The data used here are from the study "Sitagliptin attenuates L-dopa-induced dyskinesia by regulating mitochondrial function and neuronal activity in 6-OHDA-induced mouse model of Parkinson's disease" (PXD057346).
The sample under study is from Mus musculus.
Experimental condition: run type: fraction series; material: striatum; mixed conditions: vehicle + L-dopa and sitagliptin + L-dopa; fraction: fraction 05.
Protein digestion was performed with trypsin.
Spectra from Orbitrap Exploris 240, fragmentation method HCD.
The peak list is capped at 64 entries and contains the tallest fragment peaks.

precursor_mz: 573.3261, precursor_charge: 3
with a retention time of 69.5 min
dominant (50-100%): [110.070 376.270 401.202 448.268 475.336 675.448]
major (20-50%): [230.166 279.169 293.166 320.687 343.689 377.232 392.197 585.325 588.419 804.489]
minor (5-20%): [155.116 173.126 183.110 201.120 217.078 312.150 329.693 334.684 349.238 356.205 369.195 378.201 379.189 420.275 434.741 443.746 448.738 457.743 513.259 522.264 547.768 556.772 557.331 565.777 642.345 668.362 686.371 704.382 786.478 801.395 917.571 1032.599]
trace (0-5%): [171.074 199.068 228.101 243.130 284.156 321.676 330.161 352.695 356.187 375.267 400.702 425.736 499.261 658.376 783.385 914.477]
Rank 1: [+229.1629]-FAHTN[+0.9840]IESLVK[+229.1629]
Confidence: secure
Precursor error: -14.6 ppm
Matched intensity: 84%
From protein: Protein disulfide-isomerase A3 (Pdia3, P27773)
Residues: 184-194
Species: Mus musculus
Residues the ladder does not order: none
Ion assignments:
imm H: 110.070
internal SL-CO: 173.126
internal SL-H2O: 183.110
internal TN[+0.9840]-H2O: 199.068
internal SL: 201.120
internal TN[+0.9840]: 217.078
whole tag: 230.166
internal IE: 243.130
b3(2+): 293.166
internal TN[+0.9840]I-H2O: 312.150
internal TN[+0.9840]I: 330.161
b4-H2O(2+): 334.684
b4(2+): 343.689
a1: 349.238
y1: 376.270
b1: 377.232
b5-H2O(2+): 392.197
b5(2+): 401.202
a2: 420.275
b2: 448.268
b6-H2O(2+): 448.738
b6(2+): 457.743
y2: 475.336
b7-H2O(2+): 513.259
b7(2+): 522.264
b8-H2O(2+): 556.772
a3: 557.331
b8(2+): 565.777
b3: 585.325
y3: 588.419
a4: 658.376
b4-H2O: 668.362
y4: 675.448
b4: 686.371
b5-H2O: 783.385
y5-H2O: 786.478
b5: 801.395
y5: 804.489
b6: 914.477
y6: 917.571
y7: 1032.599